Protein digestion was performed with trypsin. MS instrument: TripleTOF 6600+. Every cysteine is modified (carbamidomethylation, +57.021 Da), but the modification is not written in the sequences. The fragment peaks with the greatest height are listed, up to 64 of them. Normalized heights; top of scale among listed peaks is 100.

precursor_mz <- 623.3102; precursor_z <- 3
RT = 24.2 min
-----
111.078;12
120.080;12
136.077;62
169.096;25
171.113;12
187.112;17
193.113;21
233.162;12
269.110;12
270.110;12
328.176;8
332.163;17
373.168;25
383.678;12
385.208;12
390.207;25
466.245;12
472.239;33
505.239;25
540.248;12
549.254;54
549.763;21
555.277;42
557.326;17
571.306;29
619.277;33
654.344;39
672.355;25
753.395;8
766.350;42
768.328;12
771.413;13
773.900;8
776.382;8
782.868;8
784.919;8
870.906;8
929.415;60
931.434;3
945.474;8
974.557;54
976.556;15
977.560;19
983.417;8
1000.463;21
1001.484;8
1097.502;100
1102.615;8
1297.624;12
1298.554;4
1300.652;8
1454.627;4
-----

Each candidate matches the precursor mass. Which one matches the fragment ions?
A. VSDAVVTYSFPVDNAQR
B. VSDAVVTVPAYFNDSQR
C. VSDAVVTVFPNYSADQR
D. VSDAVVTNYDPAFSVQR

B
A count of matched b and y ions gives 5 for A, 15 for B, 8 for C and 5 for D.

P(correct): 99%
Annotated peaks: y3 at 390.21, y4 at 505.24, y5 at 619.28, y6 at 766.35, y6++ at 383.68, y7 at 929.42, y8 at 1000.46, y9 at 1097.50, y9++ at 549.25, y11 at 1297.62, b4 at 373.17, b5 at 472.24, b6 at 571.31, b7 at 672.36, b8 at 771.41, y8-NH3 at 983.42, y9-H2O++ at 540.25, b2-H2O at 169.10, b7-H2O at 654.34, int. AV at 171.11, int. PAY at 332.16, int. DAVV at 385.21, Imm-F at 120.08, Imm-Y at 136.08